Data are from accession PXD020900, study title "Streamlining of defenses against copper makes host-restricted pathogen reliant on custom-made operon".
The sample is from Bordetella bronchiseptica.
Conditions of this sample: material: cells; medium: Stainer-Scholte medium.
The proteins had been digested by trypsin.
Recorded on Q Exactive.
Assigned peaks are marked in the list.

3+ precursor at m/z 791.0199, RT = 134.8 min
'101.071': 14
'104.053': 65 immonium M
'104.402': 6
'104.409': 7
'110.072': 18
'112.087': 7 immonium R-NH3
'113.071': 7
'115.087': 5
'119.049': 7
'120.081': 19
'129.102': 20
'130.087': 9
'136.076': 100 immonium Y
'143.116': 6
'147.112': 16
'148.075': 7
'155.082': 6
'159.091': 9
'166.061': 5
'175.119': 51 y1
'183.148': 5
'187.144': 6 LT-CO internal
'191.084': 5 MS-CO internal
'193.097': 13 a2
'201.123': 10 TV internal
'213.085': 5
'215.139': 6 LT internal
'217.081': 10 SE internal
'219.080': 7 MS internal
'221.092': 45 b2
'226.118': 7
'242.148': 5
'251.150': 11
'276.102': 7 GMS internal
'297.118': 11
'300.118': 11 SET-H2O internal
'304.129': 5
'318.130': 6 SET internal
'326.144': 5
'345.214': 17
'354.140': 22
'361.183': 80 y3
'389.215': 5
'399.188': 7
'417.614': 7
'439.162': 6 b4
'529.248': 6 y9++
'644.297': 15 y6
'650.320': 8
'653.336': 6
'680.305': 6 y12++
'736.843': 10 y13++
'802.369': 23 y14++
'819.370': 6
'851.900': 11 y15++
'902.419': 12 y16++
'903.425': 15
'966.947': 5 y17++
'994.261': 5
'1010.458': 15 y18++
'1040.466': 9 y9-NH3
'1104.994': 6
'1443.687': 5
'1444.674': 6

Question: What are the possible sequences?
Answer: YGMSETVMLTSNPC[Carbamidomethyl]RPADGER
Reliability: 0.99

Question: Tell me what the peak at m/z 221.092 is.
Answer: m/z 221.092 is b2: the first 2 residues (YG), charge 1+.

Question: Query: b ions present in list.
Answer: b2 and b4.

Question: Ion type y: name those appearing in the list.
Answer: y1, y3, y6, y9, y12, y13, y14, y15, y16, y17 and y18.